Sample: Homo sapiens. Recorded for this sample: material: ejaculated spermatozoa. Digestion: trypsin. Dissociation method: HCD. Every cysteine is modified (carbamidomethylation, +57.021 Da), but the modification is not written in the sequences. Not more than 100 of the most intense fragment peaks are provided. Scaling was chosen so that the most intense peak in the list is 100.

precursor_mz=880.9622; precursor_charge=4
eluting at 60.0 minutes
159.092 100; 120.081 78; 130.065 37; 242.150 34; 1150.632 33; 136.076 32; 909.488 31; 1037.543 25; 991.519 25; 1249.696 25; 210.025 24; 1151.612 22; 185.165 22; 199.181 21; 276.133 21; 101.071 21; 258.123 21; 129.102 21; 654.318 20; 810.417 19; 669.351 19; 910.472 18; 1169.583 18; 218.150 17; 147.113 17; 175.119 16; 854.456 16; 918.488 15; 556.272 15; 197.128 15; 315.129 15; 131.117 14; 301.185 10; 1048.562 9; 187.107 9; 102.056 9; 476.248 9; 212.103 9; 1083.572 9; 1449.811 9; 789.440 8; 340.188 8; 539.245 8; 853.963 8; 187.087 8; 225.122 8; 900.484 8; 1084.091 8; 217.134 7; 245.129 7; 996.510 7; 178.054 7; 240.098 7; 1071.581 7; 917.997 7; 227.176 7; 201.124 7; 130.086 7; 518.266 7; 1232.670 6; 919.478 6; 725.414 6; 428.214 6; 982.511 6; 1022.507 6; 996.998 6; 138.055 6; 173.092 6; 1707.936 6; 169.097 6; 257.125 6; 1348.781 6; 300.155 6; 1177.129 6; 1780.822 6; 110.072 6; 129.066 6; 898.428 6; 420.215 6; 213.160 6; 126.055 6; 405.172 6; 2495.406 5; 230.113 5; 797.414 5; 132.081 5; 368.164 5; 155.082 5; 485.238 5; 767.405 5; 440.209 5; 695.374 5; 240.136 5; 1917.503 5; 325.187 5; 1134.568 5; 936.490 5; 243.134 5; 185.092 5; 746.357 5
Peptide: LQQDALQTAEAWAIFQEQTVVLQVRPHSDAK [very high, 99%]
Modified residues: none; Elemental formula: C156H246N44O49; Intensity explained: 61%; Observed mass: 3519.820 Da; Residues the ladder does not order: L1-Q2, Q3-D4, T8-A11, A13-I14, P26-H27, S28-D29
Peak assignments: 159.092 (W immonium) | 120.081 (F immonium) | 242.150 (b2+) | 1150.632 (y10+) | 909.488 (y8+) | 1037.543 (y9+) | 991.519 (y17++) | 1249.696 (y11+) | 185.165 (internal VL-CO) | 276.133 (internal FQ) | 101.071 (Q immonium) | 258.123 (internal AW) | 129.102 (y1-H2O+) | 654.318 (y6+) | 810.417 (y7+) | 669.351 (b6+) | 1169.583 (b11+) | 218.150 (y2+) | 147.113 (y1+) | 556.272 (b5+) | 315.129 (internal QDA) | 102.056 (E immonium) | 212.103 (internal QT-H2O) | 1083.572 (y19++) | 1449.811 (y13+) | 789.440 (y14++) | 539.245 (b5-NH3+) | 853.963 (y15++) | 225.122 (b2-NH3+) | 917.997 (y16++) | 201.124 (y2-NH3+) | 130.086 (y1-NH3+) | 1232.670 (y11-NH3+) | 725.414 (y13++) | 428.214 (internal QDAL) | 982.511 (y17-H2O++) | 173.092 (internal TA) | 257.125 (internal QQ) | 1348.781 (y12+) | 300.155 (internal DAL) | 110.072 (H immonium) | 420.215 (y4+) | 213.160 (internal VL) | 230.113 (internal QT) | 797.414 (b7+) | 155.082 (internal TA-H2O) | 485.238 (b4+)